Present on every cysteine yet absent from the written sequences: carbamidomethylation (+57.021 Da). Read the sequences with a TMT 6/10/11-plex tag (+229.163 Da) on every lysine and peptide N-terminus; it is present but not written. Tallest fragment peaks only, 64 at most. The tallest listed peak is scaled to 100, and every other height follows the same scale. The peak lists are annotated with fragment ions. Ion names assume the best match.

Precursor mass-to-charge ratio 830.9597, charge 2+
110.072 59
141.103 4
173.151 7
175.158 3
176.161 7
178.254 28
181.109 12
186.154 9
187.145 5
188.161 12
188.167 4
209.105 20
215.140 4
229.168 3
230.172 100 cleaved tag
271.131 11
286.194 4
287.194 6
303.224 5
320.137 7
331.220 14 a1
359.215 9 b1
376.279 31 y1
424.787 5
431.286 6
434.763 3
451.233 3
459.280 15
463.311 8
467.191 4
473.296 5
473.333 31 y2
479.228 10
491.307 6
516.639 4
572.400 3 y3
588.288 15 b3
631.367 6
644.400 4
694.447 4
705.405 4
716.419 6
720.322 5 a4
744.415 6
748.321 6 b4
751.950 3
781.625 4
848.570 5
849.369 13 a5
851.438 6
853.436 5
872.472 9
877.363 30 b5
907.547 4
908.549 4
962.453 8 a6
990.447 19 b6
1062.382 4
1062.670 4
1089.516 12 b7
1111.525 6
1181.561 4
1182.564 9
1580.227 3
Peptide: ENDCEIVVPK
Assignment confidence: firm
Also possible: none
Mods: only the fixed ones
Matched intensity: 44%
Bond coverage: 8 of 9
Residues whose order the peaks leave open: N2-D3

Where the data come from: Sample organism: Desulfitobacterium hafniense DCB-2. The sample: strain: DCB-2; material: cells; extract: OFF-Gel peptide fraction; fraction: 01. Proteins were digested with trypsin. Precursors were fragmented using HCD; instrument: Orbitrap Fusion Lumos.